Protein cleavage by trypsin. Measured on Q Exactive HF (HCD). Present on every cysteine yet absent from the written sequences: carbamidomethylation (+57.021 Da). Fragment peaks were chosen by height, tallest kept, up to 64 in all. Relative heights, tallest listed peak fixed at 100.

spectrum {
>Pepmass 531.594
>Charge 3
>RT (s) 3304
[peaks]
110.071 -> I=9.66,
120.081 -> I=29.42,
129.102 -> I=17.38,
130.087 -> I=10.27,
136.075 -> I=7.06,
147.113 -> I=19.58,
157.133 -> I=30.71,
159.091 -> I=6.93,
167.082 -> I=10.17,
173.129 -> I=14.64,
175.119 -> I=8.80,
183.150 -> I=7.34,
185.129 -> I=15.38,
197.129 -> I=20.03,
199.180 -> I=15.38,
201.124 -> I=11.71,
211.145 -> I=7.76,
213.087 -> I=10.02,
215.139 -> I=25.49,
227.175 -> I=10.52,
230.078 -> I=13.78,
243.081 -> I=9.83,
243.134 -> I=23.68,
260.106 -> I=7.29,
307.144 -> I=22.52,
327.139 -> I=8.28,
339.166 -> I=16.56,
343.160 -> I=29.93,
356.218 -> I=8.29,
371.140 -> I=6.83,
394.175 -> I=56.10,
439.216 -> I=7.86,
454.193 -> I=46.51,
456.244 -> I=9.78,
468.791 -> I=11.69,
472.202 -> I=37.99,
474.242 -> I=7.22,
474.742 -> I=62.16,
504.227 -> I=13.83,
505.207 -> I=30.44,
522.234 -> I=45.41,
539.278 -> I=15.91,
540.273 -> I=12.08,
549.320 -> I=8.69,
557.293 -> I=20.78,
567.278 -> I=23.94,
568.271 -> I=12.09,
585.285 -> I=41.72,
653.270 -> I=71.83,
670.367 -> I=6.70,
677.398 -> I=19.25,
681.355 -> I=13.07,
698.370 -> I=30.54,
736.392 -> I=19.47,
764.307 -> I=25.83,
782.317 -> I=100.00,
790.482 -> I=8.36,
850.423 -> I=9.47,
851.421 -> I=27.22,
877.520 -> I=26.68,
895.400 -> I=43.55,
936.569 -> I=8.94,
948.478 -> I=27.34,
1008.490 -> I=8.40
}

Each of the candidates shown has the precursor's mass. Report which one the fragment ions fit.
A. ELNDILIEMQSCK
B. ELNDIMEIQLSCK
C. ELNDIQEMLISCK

Selected: A, ELNDILIEMQSCK.

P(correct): 0.99
Peak annotations: 782.317 y6; 653.270 y5; 394.175 y3; 454.193 b4-H2O; 522.234 y4; 895.400 y7; 585.285 b5; 472.202 b4; 698.370 b6; 505.207 y4-NH3; 343.160 int(LND); 764.307 y6-H2O; 215.139 a2; 567.278 b5-H2O; 243.134 b2; 307.144 y2; 557.293 a5; 147.113 y1; 129.102 y1-H2O; 339.166 b3-H2O; 199.180 int(IL-CO); 504.227 y4-H2O; 230.078 int(ND); 227.175 int(IL); 130.087 y1-NH3; 456.244 int(LNDI); 1008.490 y8; 356.218 int(LIE); 327.139 y5++; 260.106 int(MQ)